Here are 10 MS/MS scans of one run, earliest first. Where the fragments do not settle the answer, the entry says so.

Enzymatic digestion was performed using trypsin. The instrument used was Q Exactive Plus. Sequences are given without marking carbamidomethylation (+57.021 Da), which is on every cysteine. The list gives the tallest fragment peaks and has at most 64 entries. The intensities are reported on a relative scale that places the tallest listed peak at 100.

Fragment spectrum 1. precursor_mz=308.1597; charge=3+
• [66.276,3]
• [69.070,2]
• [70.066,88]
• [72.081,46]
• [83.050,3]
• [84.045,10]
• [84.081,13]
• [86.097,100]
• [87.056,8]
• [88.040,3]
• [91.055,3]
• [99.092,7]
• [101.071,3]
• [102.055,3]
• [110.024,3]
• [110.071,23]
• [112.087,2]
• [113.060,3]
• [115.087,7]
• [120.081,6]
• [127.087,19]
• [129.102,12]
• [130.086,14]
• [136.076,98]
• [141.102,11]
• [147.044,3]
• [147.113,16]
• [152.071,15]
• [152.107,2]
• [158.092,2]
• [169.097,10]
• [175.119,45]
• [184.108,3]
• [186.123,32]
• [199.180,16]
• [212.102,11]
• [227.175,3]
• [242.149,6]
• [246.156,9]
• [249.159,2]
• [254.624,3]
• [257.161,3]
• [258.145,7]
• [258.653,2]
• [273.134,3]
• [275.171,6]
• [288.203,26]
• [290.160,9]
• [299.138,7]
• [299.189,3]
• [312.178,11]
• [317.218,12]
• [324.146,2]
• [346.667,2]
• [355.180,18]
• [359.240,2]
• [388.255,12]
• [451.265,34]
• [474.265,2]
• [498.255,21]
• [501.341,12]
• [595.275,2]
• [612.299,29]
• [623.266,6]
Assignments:
175.119: y1
312.178: y2
498.255: y3
612.299: y4
355.180: y5(2+)
158.092: y1-17
595.275: y4-17
346.667: y5-17(2+)
87.056: a1
186.123: a2
70.066: imm P
72.081: imm V
110.071: imm H
112.087: imm R-17
Candidate: NVPNWHR (0.90)

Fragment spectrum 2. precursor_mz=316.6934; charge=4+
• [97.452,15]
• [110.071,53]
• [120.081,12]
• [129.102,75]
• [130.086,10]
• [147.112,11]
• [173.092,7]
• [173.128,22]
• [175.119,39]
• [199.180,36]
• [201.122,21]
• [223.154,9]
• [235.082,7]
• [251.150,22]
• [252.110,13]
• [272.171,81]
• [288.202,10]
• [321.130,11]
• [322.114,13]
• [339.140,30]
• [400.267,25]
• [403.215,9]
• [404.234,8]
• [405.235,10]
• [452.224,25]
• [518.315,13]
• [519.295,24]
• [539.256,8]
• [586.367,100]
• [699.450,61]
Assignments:
175.119: y1
272.171: y2
400.267: y3
586.367: y5
699.450: y6
519.295: y9(2+)
199.180: a2
173.128: int(LS-28)
201.122: int(LS)
223.154: int(HL-28)
251.150: int(HL)
252.110: int(NH)
321.130: int(SNH-18)
339.140: int(SNH)
452.224: int(LSNH)
110.071: imm H
Candidate: ILSNHLSVKPR (0.95)

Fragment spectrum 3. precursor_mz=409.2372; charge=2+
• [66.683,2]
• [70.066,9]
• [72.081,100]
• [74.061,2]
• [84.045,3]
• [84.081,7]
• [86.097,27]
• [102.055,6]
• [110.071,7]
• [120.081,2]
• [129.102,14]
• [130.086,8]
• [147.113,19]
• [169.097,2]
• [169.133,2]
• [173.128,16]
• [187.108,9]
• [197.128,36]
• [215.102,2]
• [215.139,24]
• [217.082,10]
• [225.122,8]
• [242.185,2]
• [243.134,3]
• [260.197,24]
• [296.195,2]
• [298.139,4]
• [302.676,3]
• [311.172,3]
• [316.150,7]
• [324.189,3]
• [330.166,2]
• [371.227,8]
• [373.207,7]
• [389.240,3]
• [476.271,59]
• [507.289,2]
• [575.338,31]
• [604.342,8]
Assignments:
147.113: y1
260.197: y2
389.240: y3
476.271: y4
575.338: y5
243.134: b2
129.102: y1-18
130.086: y1-17
242.185: y2-18
371.227: y3-18
225.122: b2-18
324.189: b3-18
102.055: a1
215.139: a2
169.097: int(VS-18)
187.108: int(VS)
217.082: int(SE)
298.139: int(VSE-18)
316.150: int(VSE)
330.166: int(SEL)
72.081: imm V
84.045: imm E-18
84.081: imm K-17
86.097: imm L/I
Candidate: ELVSELK (0.90)

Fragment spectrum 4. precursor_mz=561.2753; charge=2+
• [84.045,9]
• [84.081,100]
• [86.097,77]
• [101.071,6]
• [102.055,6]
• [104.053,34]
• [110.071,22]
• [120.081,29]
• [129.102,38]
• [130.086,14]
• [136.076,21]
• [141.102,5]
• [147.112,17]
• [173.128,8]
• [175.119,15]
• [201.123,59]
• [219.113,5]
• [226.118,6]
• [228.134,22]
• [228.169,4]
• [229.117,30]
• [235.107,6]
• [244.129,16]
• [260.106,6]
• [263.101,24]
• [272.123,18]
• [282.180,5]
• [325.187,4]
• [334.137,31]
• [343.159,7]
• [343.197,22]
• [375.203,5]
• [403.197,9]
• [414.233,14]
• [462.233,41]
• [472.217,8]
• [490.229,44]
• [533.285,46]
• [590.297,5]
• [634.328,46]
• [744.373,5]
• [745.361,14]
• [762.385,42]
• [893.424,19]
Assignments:
175.119: y1
533.285: y4
634.328: y5
762.385: y6
893.424: y7
229.117: b2
744.373: y6-18
745.361: y6-17
201.123: a2
260.106: int(MQ)
84.045: imm Q-17
86.097: imm L/I
101.071: imm Q
104.053: imm M
120.081: imm F
Candidate: DLMQTPNFR (0.90)

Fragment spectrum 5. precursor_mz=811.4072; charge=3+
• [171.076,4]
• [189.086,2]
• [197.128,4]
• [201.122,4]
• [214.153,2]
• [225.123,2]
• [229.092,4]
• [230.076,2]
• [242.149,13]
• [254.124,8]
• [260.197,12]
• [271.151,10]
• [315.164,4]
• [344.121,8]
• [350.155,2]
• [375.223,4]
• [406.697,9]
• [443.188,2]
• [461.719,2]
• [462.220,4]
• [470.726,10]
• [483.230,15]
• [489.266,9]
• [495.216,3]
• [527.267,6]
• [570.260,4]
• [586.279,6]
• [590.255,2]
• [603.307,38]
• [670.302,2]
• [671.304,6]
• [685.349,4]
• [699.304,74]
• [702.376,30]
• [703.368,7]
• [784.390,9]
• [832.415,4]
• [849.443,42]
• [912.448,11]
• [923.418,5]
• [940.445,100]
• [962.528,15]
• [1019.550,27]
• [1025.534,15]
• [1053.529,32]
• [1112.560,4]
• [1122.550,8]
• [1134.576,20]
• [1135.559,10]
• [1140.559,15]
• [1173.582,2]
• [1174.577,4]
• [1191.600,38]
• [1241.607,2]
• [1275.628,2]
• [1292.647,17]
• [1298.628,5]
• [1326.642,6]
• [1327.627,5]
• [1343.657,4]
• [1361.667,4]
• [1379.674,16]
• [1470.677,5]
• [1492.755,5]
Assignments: no assignments
Candidate: no peptide assigned

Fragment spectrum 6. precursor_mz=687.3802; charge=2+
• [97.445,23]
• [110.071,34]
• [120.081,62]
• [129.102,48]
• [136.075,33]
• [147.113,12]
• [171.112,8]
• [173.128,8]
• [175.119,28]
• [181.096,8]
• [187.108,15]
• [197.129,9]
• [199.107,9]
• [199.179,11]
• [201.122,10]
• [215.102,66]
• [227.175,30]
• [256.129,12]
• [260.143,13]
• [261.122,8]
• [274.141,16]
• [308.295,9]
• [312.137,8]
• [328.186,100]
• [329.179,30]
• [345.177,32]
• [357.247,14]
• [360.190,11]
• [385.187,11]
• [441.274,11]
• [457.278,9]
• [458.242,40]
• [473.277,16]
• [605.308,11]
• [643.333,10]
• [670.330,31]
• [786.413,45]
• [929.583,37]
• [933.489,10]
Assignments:
329.179: y3
457.278: y4
786.413: y7
933.489: y8
215.102: b2
328.186: b3
441.274: b4
458.242: y8-18(2+)
187.108: a2
171.112: int(PT-28)
181.096: int(PT-18)
197.129: int(PV)
199.107: int(PT)
199.179: int(IL-28)
227.175: int(IL)
260.143: int(MK)
120.081: imm F
Candidate: DVILFPTMKPVN (0.75)

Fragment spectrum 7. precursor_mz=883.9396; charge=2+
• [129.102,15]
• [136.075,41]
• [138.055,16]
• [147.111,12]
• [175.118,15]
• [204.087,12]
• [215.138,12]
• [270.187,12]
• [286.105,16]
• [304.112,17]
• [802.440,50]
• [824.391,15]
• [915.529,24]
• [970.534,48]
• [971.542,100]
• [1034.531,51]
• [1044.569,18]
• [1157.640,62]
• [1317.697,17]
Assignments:
175.118: y1
802.440: y7
915.529: y8
1044.569: y9
1157.640: y10
1317.697: y11
Candidate: NFSTCLELGESLLQR (0.90)

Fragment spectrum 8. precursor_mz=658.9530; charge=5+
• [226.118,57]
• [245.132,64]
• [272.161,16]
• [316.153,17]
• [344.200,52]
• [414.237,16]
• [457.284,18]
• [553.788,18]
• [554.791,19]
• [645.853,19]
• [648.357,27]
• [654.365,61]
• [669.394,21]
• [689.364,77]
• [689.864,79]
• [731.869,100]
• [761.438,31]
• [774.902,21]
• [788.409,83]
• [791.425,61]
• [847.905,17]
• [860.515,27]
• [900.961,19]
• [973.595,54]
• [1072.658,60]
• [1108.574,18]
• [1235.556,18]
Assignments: no assignments
Candidate: no reliable match

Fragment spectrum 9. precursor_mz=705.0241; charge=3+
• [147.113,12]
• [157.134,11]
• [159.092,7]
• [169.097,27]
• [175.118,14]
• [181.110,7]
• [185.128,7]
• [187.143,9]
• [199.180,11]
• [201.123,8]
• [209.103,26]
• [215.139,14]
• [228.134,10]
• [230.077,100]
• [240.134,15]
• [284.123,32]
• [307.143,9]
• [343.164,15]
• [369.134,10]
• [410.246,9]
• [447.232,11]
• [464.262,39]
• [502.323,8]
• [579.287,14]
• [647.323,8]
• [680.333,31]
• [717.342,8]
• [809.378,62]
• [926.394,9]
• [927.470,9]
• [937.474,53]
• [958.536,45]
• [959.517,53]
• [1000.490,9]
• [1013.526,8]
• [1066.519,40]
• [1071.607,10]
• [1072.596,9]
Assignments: no assignments
Candidate: no reliable match

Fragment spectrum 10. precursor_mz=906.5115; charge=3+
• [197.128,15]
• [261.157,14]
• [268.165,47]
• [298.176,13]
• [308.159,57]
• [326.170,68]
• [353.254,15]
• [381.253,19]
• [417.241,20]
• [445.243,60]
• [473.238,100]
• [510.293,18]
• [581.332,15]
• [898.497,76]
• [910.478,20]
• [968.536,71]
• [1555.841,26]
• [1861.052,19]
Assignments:
261.157: y2
417.241: y4
898.497: y9
968.536: y19(2+)
326.170: b3
473.238: b4
308.159: b3-18
298.176: a3
445.243: a4
197.128: int(PV)
268.165: int(PGL)
510.293: int(PGLIE)
Candidate: (pyro)-QTIFLPVPGLIEASELKPGDLVGVNK (0.90)